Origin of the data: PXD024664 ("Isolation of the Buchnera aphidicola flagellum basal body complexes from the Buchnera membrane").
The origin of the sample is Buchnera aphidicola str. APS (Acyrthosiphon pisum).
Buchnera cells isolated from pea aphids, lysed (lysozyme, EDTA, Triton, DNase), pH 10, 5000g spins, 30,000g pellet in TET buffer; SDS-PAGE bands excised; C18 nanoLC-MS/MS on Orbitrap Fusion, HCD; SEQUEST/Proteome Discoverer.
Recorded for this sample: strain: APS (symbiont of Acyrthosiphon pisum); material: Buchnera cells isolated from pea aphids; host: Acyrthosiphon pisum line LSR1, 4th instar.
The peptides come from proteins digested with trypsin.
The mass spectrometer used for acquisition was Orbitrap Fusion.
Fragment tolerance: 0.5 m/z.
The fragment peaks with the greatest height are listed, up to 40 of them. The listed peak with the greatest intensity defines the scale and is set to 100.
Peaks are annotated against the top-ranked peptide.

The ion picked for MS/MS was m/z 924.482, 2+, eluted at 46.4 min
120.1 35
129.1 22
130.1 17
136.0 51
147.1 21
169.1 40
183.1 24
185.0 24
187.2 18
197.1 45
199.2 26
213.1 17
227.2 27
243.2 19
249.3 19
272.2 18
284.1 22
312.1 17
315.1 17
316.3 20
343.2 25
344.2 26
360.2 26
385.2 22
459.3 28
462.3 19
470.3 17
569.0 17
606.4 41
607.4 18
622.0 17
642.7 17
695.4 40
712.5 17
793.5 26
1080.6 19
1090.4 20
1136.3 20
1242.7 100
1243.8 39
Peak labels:
147.1 → y1
1242.7 → y11
622.0 → y11^2
695.4 → y12^2
793.5 → y14^2
360.2 → b3
459.3 → b4
606.4 → b5
129.1 → y1-18
243.2 → y2-17
470.3 → y4-18
712.5 → y6-17
343.2 → b3-17
607.4 → b5 iso1
1243.8 → y11 iso1
Assignment: FDPVFPLSSEQLNNLK 0.90
Monoisotopic mass: 1846.9465 Da | Matched intensity: 43% | Cleavages seen: 5 of 15 | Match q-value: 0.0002 | Neutral mass: 1846.949 Da | Residues the ladder does not order: F1-D2, P6-L15